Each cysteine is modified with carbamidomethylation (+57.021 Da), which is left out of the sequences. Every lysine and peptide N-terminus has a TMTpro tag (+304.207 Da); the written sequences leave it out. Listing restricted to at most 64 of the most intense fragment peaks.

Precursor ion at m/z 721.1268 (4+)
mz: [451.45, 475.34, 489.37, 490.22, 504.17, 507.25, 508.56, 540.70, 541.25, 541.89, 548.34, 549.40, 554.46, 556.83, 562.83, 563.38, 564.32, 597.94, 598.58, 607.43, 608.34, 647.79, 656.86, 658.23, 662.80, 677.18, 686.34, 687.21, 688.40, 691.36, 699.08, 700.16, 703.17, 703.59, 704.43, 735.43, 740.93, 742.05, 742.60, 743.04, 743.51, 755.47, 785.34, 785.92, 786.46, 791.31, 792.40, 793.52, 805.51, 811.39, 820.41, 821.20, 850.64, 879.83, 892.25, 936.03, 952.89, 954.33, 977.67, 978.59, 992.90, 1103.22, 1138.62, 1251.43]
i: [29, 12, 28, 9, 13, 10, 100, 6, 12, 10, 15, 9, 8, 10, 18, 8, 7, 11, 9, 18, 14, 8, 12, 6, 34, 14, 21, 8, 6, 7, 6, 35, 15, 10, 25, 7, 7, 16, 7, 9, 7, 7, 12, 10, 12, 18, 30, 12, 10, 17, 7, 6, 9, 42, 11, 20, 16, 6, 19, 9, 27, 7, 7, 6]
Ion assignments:
y_1 451.45
y_2 508.56
y_7++ 541.89
y_3 607.43
y_9++ 656.86
y_10++ 700.16
y_4 735.43
b_9++ 742.05
b_4 791.31
y_13++ 879.83
b_13++ 936.03
b_5 977.67
b_5 13C 978.59
b_14++ 992.90
y_16++ 1103.22
Putative peptide: CVLNWFGDWSTEALYQVGK, probability 99%
Molecular formula: C121[13C]14H199N27[15N]4O36S | Theoretical neutral mass: 2880.4766 Da | Precursor error: +0.5 ppm | Explained intensity: 39% | Bonds covered: 13 of 18 | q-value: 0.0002 | Protein: Cytoplasmic dynein 1 heavy chain 1 (Dync1h1, Q9JHU4) | Observed mass: 2880.478 Da | Order not fixed by the main ion series: C1-L3, G7-W9, T11-E12

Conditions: Sample organism: Mus musculus. Recorded for this sample: material: retina; mixed conditions: nine mouse strains at 4, 12 and 18 months, both sexes, plus pooled carrier channel. Cleavage enzyme: trypsin. Acquired on Orbitrap Eclipse with CID. MS2 resolution: low (0.5 m/z tolerance).